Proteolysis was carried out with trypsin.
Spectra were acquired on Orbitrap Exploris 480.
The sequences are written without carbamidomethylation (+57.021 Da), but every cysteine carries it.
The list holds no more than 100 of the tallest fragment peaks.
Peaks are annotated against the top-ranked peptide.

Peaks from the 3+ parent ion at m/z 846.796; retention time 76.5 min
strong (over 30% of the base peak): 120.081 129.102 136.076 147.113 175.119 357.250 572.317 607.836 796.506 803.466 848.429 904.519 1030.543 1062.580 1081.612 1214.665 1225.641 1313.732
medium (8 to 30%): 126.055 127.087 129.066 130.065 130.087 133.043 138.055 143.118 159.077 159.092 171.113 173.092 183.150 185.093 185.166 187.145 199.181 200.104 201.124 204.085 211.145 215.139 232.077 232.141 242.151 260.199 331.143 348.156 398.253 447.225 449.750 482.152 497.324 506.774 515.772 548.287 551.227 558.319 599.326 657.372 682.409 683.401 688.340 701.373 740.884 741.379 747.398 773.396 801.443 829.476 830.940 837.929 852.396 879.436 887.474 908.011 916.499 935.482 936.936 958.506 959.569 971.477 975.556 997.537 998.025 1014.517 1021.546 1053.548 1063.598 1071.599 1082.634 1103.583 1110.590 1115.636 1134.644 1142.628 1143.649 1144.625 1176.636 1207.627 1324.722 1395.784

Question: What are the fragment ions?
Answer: 147.113 -> y1+ | 260.199 -> y2+ | 357.250 -> y3+ | 803.466 -> y7+ | 904.519 -> y8+ | 975.556 -> y9+ | 1062.580 -> y10+ | 1225.641 -> y11+ | 1324.722 -> y12+ | 1021.546 -> y19++ | 398.253 -> b3+ | 497.324 -> b4+ | 682.409 -> b6+ | 829.476 -> b7+ | 916.499 -> b8+ | 1030.543 -> b9+ | 515.772 -> b9++ | 1143.649 -> b10+ | 572.317 -> b10++ | 1214.665 -> b11+ | 607.836 -> b11++ | 1313.732 -> b12+ | 657.372 -> b12++ | 129.102 -> y1-H2O+ | 130.087 -> y1-NH3+ | 887.474 -> y8-NH3+ | 958.506 -> y9-NH3+ | 1207.627 -> y11-H2O+ | 127.087 -> b2-NH3++ | 449.750 -> b8-H2O++ | 506.774 -> b9-H2O++ | 599.326 -> b11-NH3++ | 1115.636 -> a10+ | 143.118 -> int. AV-CO | 159.077 -> int. SA | 171.113 -> int. AV | 173.092 -> int. AT | 183.150 -> int. PI-CO | 185.093 -> int. PS | 211.145 -> int. PI | 242.151 -> int. LQ | 348.156 -> int. PSY | 447.225 -> int. PSYV | 120.081 -> imm F | 136.076 -> imm Y

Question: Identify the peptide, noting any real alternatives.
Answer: RLQVGQFSNIAVYSATPSYVPIK
Match confidence: secure, 99%

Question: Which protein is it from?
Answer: Complement component 5 (A0A8P4K0Z8), residues 516 to 538 (other genes whose proteins hold it: 2).

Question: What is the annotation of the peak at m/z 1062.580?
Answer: m/z 1062.580 is identified as y10+, representing the last 10 residues (SATPSYVPIK), charge 1+.

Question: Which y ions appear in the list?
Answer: y1, y2, y3, y7, y8, y9, y10, y11, y12 and y19.